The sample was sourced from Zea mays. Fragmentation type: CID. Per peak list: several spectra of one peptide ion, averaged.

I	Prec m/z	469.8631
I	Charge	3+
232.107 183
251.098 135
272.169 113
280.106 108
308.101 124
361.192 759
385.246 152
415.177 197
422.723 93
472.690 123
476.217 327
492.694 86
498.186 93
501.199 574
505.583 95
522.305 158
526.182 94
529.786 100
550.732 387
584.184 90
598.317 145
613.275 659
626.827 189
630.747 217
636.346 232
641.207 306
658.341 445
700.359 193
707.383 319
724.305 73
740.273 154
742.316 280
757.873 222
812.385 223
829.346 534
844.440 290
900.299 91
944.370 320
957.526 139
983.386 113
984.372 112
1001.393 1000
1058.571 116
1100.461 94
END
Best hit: FC(cam)VGDSEHDWR
Match probability: 99%
Modified residues: carbamidomethylation on C2; Intensity explained: 57%; Bond coverage: 9 of 10
Ion assignments: 1001.393 (y8+), 361.192 (y2+), 613.275 (y4+), 501.199 (y8++), 829.346 (y6+), 550.732 (y9++), 476.217 (y3+), 944.370 (y7+), 742.316 (y5+), 630.747 (y10++), 415.177 (y6++), 308.101 (b2+), 472.690 (y7++), 983.386 (y8-H2O+), 984.372 (y8-NH3+), 280.106 (a2+), 1100.461 (y9+), 724.305 (y5-H2O+)